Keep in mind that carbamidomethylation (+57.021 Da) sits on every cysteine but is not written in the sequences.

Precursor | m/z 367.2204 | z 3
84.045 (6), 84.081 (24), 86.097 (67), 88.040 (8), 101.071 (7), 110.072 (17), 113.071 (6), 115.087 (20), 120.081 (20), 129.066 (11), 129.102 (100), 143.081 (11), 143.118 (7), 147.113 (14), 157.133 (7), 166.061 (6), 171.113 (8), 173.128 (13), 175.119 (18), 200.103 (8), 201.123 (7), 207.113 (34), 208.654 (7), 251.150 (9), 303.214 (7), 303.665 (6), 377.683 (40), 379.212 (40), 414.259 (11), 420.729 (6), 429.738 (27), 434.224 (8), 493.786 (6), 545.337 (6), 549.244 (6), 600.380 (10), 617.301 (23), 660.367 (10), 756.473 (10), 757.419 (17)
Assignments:
175.119	y(1)
303.214	y(2)
208.654	y(3)²⁺
545.337	y(4)
660.367	y(5)
757.419	y(6)
379.212	y(6)²⁺
429.738	y(7)²⁺
493.786	y(8)²⁺
420.729	y(7)-H2O²⁺
84.045	Imm-E-H2O
84.081	Imm-K-NH3
86.097	Imm-L/I
88.040	Imm-D
Proposed peptide: LKTPDEIKR
ID confidence: 0.99
Close rivals: none in contention
Modified residues: none
Formula: C48H86N14O15
Calculated mass: 1098.6397 Da
Share of listed intensity explained: 37%
Backbone bonds with an ion: 8 of 8
Neutral mass: 1098.639 Da
Order taken from the database: none

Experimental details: Protein digestion was performed with trypsin.